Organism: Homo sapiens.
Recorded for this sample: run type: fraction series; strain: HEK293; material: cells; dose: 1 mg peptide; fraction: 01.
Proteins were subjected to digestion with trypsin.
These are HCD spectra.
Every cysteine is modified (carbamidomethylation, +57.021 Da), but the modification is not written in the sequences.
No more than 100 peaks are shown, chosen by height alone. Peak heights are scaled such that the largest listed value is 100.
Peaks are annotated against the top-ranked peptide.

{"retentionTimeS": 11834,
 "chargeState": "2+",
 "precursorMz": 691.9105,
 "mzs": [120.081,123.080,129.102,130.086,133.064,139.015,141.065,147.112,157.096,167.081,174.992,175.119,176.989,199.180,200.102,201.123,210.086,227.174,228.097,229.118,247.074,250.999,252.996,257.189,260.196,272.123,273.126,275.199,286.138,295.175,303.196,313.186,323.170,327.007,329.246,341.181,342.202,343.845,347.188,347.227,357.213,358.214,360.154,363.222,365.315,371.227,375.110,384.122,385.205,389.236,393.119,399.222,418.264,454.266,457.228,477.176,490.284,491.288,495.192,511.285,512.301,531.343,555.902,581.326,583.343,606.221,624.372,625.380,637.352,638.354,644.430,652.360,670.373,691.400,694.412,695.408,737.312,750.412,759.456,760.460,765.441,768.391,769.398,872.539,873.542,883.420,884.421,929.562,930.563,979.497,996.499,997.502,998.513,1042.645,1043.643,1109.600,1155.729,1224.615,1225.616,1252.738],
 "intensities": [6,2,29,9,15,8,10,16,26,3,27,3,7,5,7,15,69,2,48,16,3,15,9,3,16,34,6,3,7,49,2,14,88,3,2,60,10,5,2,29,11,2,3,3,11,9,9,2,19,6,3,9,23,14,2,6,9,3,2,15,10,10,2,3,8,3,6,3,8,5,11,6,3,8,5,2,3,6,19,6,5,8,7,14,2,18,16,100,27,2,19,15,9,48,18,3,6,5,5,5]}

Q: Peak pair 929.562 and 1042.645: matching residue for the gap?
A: The interval measures 113.083 and matches leucine or isoleucine (L/I), residue mass 113.084.

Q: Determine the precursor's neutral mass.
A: 1381.806 Da [(m/z − 1.00728) × 2].

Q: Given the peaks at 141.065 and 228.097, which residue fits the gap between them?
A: For a gap of 87.032, the match is serine (S), with residue mass 87.032.

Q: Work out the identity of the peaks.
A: 929.56 is y9, 323.17 is b3-H2O, 210.09 is b2-H2O, 341.18 is b3, 1042.65 is y10, 228.10 is b2, 347.23 is y3, 129.10 is y1-H2O, 930.56 is y9 13C, 418.26 is y4, 759.46 is y7, 1043.64 is y10 13C, 229.12 is int. LD, 147.11 is y1, 260.20 is y2, 511.29 is b5, 201.12 is int. SL, 313.19 is a3, 454.27 is b4, 872.54 is y8, 644.43 is y6, 531.34 is y5, 141.07 is b1, 342.20 is int. LDL, 399.22 is int. LGLD, 371.23 is y7-H2O^2, 130.09 is y1-NH3, 286.14 is int. GLD, 200.10 is a2, 624.37 is b6, 1155.73 is y11, 760.46 is y7 13C, 199.18 is int. LL-CO, 625.38 is b6 13C, 873.54 is y8 13C, 227.17 is int. LL

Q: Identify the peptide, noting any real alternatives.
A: [+43.0058]-PSLLGLDLLASLK (confident)

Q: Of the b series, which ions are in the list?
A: b1, b2, b3, b4, b5 and b6.

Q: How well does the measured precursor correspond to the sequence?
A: The calculated value is m/z 691.9163, and the resulting error is -8.4 ppm.

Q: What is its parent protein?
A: Pre-mRNA-splicing factor ATP-dependent RNA helicase PRP16 (DHX38, Q92620), residues 46 to 58.

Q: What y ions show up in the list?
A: y1, y2, y3, y4, y5, y6, y7, y8, y9, y10 and y11.